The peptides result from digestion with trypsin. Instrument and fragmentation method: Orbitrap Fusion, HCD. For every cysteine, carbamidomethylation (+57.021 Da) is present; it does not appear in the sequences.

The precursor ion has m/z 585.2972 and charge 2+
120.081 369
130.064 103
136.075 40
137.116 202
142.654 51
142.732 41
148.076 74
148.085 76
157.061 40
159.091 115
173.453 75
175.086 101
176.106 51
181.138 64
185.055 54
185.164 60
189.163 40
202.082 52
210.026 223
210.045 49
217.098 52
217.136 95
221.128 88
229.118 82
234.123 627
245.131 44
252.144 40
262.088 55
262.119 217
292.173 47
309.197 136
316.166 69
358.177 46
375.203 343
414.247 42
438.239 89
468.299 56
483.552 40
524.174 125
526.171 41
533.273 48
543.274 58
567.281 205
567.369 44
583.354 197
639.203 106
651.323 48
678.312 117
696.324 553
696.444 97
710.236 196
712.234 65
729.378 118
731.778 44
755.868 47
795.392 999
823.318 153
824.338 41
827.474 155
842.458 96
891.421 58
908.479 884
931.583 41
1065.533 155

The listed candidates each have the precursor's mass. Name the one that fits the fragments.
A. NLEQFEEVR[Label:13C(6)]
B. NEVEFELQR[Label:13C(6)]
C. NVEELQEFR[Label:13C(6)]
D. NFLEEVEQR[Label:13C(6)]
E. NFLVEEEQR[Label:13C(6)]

E (NFLVEEEQR[Label:13C(6)]). b and y ions that find a matching peak: 1 for A, 2 for B, 1 for C, 7 for D and 9 for E.

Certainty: secure, 99%
Ion assignments:
795.392  y6+
908.479  y7+
234.123  a2+
696.324  y5+
120.081  imm. F
375.203  b3+
262.119  b2+
567.281  y4+
309.197  y2+
678.312  y5-H2O+
438.239  y3+
229.118  int(VE)
181.138  y1+
292.173  y2-NH3+
358.177  b3-NH3+